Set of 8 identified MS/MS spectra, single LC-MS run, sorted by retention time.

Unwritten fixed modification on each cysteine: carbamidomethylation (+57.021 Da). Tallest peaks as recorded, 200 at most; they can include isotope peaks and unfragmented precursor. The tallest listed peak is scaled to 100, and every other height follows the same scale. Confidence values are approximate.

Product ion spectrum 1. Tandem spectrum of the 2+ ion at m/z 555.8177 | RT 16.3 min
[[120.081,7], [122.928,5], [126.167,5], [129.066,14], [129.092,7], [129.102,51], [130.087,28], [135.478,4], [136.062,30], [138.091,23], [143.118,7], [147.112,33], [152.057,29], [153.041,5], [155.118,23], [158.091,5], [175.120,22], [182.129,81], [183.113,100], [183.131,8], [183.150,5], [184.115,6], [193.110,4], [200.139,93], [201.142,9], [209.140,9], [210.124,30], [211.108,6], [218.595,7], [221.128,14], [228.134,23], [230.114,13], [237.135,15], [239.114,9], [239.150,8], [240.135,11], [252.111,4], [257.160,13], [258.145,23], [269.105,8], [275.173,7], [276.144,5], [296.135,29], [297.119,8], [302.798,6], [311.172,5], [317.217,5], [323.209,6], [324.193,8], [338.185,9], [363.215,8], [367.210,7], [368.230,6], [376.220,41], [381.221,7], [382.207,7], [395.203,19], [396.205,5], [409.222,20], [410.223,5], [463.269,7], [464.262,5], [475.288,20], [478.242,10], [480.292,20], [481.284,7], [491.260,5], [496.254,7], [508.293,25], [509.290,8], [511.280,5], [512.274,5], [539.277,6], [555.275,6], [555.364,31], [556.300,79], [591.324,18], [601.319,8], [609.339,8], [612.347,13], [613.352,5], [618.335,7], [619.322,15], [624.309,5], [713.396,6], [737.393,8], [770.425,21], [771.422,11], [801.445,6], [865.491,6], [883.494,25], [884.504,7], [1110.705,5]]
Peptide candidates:
#1 QVLGTHVTQK (0.99)
Molecular formula: C48H83N15O15
Monoisotopic mass: 1109.6193 Da
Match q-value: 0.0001
Order taken from the database: Q1-V2
Peak assignments:
129.102	y1-H2O+
130.087	y1-NH3+
147.112	y1+
200.139	a2+
201.142	a2+ M+1
210.124	b2-H2O+
211.108	b2-NH3+
228.134	b2+
257.160	y2-H2O+
258.145	y2-NH3+
275.173	y2+
296.135	internal-GTH
323.209	b3-H2O+
324.193	b3-NH3+
338.185	internal-THV
376.220	y3+
395.203	internal-GTHV
396.205	internal-GTHV M+1
409.222	internal-LGTH
410.223	internal-LGTH M+1
475.288	y4+
481.284	b5-H2O+
612.347	y5+
613.352	y5+ M+1
618.335	b6-H2O+
619.322	b6-NH3+
713.396	y6+
770.425	y7+
771.422	y7+ M+1
865.491	y8-H2O+
883.494	y8+
884.504	y8+ M+1

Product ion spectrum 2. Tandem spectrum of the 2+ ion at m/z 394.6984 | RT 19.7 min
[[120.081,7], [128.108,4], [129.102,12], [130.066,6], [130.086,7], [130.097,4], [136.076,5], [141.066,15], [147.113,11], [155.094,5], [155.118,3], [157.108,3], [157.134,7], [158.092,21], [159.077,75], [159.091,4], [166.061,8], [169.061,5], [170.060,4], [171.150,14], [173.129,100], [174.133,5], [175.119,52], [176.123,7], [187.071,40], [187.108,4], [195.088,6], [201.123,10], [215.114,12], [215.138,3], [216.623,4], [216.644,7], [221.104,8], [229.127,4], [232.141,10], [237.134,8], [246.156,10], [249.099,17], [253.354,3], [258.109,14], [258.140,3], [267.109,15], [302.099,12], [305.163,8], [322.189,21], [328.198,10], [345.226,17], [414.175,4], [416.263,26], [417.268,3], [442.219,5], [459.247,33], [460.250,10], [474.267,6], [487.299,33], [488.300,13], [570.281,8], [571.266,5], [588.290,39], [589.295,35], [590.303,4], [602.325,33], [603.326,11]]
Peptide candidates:
#1 DADAALGR (0.99)
Molecular formula: C31H53N11O13
Monoisotopic mass: 787.3824 Da
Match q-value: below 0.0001
Order taken from the database: D1-A2
Peak assignments:
157.108	y1-H2O+
158.092	y1-NH3+
159.077	a2+
169.061	b2-H2O+
175.119	y1+
176.123	y1+ M+1
187.071	b2+
215.114	y2-NH3+
232.141	y2+
258.109	internal-ADA
302.099	b3+
328.198	y3-NH3+
345.226	y3+
416.263	y4+
417.268	y4+ M+1
487.299	y5+
488.300	y5+ M+1
602.325	y6+
603.326	y6+ M+1

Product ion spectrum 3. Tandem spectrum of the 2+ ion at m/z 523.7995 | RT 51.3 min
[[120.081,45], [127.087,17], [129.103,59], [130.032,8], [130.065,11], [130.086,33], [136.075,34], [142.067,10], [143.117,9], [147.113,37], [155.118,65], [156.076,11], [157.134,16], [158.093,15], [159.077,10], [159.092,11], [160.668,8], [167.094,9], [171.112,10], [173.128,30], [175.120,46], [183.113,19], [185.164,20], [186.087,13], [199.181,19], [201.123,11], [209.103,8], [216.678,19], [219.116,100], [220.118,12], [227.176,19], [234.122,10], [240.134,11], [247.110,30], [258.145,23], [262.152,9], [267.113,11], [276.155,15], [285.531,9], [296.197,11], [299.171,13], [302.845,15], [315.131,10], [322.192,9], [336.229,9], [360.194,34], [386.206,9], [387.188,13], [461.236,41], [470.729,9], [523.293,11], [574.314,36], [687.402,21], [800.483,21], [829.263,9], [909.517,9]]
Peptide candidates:
#1 M[Oxidation]VLILGQEK (0.99)
Molecular formula: C46H83N11O14S
Monoisotopic mass: 1045.5842 Da
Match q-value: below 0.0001
Order taken from the database: M1-V2, G6-Q7
Peak assignments:
129.103	y1-H2O+
130.086	y1-NH3+
147.113	y1+
183.113	b2-CH4SO+
219.116	a2+
220.118	a2+ M+1
247.110	b2+
258.145	y2-H2O+
276.155	y2+
296.197	b3-CH4SO+
299.171	internal-LGQ
315.131	internal-GQE
360.194	b3+
386.206	y3-H2O+
387.188	y3-NH3+
461.236	y4+
574.314	y5+
687.402	y6+
800.483	y7+

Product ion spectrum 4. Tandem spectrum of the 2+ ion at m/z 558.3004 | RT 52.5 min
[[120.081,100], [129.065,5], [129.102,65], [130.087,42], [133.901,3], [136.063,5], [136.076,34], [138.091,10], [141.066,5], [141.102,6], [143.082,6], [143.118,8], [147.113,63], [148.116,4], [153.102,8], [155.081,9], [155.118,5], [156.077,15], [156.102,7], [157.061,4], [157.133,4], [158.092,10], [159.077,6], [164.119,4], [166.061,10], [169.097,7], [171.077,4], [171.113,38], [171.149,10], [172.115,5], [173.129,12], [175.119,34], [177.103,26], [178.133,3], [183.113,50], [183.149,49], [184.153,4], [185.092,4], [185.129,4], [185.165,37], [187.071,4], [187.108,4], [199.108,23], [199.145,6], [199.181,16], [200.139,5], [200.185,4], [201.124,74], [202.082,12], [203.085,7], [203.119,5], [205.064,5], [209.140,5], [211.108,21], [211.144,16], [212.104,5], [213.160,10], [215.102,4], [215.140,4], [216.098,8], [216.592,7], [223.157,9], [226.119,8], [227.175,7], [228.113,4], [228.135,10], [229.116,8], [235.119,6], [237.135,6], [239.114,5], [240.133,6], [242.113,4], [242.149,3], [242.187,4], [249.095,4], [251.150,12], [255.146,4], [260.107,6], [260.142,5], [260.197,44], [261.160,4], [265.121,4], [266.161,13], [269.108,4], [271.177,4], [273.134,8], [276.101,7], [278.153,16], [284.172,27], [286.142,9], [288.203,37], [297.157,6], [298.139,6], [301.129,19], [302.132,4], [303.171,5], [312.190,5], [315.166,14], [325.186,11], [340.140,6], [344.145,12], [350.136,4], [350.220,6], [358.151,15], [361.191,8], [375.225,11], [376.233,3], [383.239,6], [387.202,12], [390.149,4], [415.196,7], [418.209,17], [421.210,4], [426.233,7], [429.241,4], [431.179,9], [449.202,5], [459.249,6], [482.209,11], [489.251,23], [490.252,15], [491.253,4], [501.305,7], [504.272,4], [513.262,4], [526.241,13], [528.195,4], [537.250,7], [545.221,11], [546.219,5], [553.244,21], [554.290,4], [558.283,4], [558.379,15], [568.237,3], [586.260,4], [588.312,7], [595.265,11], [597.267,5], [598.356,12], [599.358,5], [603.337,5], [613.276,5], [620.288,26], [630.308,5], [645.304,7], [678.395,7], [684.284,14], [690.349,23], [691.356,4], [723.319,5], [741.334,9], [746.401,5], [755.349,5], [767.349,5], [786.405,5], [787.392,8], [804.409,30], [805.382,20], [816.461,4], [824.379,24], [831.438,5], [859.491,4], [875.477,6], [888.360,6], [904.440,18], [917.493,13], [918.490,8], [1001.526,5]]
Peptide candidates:
#1 TPINSLDDIK (0.99)
Molecular formula: C48H82N12O18
Monoisotopic mass: 1114.5870 Da
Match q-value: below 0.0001
Order taken from the database: T1-P2, L6-D7
Peak assignments:
129.102	y1-H2O+
130.087	y1-NH3+
147.113	y1+
148.116	y1+ M+1
171.113	a2+
172.115	a2+ M+1
199.108	b2+
242.187	y2-H2O+
260.197	y2+
312.190	b3+
375.225	y3+
376.233	y3+ M+1
426.233	b4+
459.249	y8++
513.262	b5+
603.337	y5+
786.405	y7-H2O+
804.409	y7+
917.493	y8+
918.490	y8+ M+1
Probably co-isolated: HYGPASQVVDAYVHK (3+, m/z 557.61): y2+ 284.172, b2+ 301.129, b3+ 358.151, y3+ 383.239, b5+ 526.241, b6+ 613.276, b7+ 741.334, y7+ 831.438

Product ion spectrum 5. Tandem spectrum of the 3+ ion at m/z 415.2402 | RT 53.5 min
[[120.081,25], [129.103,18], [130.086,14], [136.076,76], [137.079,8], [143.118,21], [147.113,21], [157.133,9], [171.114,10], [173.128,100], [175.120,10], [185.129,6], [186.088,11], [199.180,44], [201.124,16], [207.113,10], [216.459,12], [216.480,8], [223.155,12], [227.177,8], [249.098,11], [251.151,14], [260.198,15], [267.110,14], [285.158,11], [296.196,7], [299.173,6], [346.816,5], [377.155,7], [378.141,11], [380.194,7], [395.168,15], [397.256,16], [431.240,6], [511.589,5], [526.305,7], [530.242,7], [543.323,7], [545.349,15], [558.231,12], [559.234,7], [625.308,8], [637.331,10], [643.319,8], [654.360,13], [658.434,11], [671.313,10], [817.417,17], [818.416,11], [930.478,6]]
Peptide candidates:
#1 LLSLYQEHIK (0.99)
Molecular formula: C58H94N14O16
Monoisotopic mass: 1242.6972 Da
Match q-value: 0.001
Order taken from the database: S3-L4
Peak assignments:
129.103	y1-H2O+
130.086	y1-NH3+
136.076	Imm-Y
137.079	Imm-Y M+1
147.113	y1+
199.180	a2+
227.177	b2+
260.198	y2+
296.196	b3-H2O+
377.155	internal-QEH-H2O
380.194	internal-EHI
395.168	internal-QEH
397.256	y3+
526.305	y4+
558.231	internal-YQEH
559.234	internal-YQEH M+1
637.331	y5-NH3+
654.360	y5+
817.417	y6+
818.416	y6+ M+1

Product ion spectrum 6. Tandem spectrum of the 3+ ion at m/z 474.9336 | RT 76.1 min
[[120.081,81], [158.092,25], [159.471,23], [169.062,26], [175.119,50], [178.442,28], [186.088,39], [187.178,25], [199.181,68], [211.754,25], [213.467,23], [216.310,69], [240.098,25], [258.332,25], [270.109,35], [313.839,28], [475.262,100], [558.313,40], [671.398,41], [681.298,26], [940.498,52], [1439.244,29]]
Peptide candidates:
#1 LINAAPGDLFVHR (0.90)
Molecular formula: C65H103N19O17
Monoisotopic mass: 1421.7779 Da
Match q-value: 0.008
Order taken from the database: L1-A5, P6-D8, F10-H12
Peak assignments:
120.081	Imm-F
158.092	y1-NH3+
175.119	y1+
186.088	internal-NA
199.181	a2+
270.109	internal-PGD
558.313	y4+
671.398	y5+
940.498	y8+

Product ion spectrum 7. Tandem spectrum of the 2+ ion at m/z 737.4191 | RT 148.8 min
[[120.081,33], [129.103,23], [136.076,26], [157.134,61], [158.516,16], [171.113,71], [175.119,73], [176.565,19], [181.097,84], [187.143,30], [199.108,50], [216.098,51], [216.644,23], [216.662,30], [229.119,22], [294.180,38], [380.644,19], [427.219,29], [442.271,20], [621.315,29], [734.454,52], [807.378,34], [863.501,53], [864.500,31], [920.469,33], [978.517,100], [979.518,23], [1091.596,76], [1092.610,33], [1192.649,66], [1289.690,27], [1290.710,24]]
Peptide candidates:
#1 AIPTLDESFIVIR (0.99)
Molecular formula: C68H112N16O20
Monoisotopic mass: 1472.8239 Da
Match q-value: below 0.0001
Order taken from the database: A1-I2, S8-I12
Peak assignments:
120.081	Imm-F
157.134	a2+
171.113	internal-PT-CO
175.119	y1+
181.097	internal-PT-H2O
199.108	internal-PT
427.219	internal-PTLD
734.454	y6+
863.501	y7+
864.500	y7+ M+1
978.517	y8+
979.518	y8+ M+1
1091.596	y9+
1192.649	y10+
1289.690	y11+

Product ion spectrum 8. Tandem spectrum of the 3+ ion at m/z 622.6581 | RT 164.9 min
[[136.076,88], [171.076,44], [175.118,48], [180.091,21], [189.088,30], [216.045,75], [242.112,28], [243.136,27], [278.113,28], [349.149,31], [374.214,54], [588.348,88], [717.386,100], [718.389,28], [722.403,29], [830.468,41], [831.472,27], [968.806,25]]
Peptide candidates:
#1 STAESIVYNALETLAQR (0.90)
Molecular formula: C80H132N22O29
Monoisotopic mass: 1864.9531 Da
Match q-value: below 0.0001
Order taken from the database: S1-T2, A3-A10, T13-L14, A15-Q16
Peak assignments:
136.076	Imm-Y
171.076	b2-H2O+
175.118	y1+
189.088	b2+
242.112	b3-H2O+
278.113	internal-YN
349.149	internal-YNA
374.214	y3+
588.348	y5+
717.386	y6+
718.389	y6+ M+1
830.468	y7+
831.472	y7+ M+1

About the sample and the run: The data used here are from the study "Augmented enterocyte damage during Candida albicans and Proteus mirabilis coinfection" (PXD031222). Species listed for the study: Candida albicans and Proteus mirabilis HI4320. Conditions of this sample: strain: HI4320; medium: KBM cell culture medium; treatment: none (unconditioned medium); time: 5 h. Digested with trypsin. Spectra from Q Exactive HF.